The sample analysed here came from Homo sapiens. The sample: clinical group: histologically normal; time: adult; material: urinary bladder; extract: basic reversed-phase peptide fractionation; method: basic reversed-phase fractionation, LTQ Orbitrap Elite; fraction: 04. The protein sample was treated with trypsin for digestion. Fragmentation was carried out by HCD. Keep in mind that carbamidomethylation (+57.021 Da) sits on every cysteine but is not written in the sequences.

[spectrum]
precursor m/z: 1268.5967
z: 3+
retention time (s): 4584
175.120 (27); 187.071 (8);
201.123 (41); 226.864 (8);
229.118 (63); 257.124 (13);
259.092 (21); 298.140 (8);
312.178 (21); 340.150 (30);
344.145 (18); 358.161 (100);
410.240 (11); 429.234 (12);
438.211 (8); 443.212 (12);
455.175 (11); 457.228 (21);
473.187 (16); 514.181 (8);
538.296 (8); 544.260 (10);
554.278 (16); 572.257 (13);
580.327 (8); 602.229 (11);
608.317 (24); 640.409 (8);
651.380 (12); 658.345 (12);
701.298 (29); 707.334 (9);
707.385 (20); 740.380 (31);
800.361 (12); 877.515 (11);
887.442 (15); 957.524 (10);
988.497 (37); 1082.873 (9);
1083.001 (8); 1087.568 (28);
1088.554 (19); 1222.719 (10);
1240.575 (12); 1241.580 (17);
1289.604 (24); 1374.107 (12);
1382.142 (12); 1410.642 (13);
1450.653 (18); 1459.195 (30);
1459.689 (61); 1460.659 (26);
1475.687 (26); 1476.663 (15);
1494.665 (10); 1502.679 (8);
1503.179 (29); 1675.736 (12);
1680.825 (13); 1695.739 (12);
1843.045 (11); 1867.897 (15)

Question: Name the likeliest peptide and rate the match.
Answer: VEEVEDVSPGPWGLVKEEEGYGESDVTFSVNQHR
Est. probability: 99%

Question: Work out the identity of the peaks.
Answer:
175.120 → y1
187.071 → internal EG
201.123 → a2
229.118 → b2
259.092 → internal EE
312.178 → y2
340.150 → b3-H2O
344.145 → internal VED
358.161 → b3
429.234 → a4
438.211 → internal PGPW
443.212 → internal VEDV
457.228 → b4
473.187 → internal EVED
554.278 → y4
608.317 → internal PGPWGL
701.298 → b6
740.380 → y6
800.361 → b7
887.442 → y7
988.497 → y8
1087.568 → y9
1240.575 → y22^2+
1289.604 → y11
1382.142 → y24^2+
1410.642 → y25^2+
1450.653 → b27-NH3^2+
1459.195 → b27^2+
1459.689 → b27^2+ isotope
1475.687 → y13
1502.679 → y27^2+
1503.179 → y27^2+ isotope
1695.739 → y15

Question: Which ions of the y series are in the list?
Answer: y1, y2, y4, y6, y7, y8, y9, y11, y13, y15, y22, y24, y25 and y27.

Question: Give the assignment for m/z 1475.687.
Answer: The ion y13 accounts for m/z 1475.687: the last 13 residues (GESDVTFSVNQHR), charge 1+.

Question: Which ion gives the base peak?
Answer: The signal at m/z 358.161 corresponds to b3, namely the first 3 residues (VEE), charge 1+.

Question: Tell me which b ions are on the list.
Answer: b2, b3, b4, b6, b7 and b27.